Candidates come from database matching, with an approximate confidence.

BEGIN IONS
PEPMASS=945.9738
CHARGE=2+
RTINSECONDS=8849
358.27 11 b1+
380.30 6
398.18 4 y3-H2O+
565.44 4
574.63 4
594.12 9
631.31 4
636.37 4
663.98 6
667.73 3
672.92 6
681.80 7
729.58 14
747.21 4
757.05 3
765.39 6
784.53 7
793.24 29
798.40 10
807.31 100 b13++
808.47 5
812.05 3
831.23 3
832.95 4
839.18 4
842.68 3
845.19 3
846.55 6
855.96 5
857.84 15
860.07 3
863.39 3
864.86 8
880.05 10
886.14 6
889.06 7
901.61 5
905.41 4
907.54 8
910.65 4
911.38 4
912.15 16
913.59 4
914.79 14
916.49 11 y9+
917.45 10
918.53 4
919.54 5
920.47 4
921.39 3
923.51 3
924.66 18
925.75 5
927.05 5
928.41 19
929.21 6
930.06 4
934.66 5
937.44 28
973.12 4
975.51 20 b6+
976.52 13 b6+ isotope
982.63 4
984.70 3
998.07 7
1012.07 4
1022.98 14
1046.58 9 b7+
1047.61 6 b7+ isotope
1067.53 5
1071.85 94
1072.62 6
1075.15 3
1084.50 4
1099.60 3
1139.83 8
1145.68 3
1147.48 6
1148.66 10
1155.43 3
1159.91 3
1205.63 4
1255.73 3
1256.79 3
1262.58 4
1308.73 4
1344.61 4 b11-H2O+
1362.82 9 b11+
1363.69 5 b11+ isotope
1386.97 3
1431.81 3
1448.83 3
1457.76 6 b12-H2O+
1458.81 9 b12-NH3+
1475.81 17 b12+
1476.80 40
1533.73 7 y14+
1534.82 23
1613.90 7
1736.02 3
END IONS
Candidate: (+229.16)-QPEYLDATGGTLHPY (confidence 0.99)
Modifications: a TMT 6/10/11-plex tag on the N-terminus
Calculated mass: 1889.9362 Da
Mass error: -1.7 ppm
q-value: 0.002
Protein's organism: Rattus norvegicus
Neutral mass: 1889.933 Da

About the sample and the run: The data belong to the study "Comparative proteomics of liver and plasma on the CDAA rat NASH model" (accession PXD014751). The origin of the sample is Rattus norvegicus. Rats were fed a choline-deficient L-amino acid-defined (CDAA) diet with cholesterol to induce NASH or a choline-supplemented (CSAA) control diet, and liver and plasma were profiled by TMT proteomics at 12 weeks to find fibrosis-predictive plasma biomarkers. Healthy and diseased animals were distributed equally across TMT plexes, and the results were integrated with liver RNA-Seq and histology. Recorded for this sample: strain: Han Wistar (RjHan:WI); time: 12 weeks on diet; diet: CDAA and CSAA animals mixed in one TMT plex. The protein sample was treated with trypsin for digestion. Fragmentation: CID; instrument: Orbitrap Fusion Lumos. Expect fragment mass errors of up to 0.5 m/z.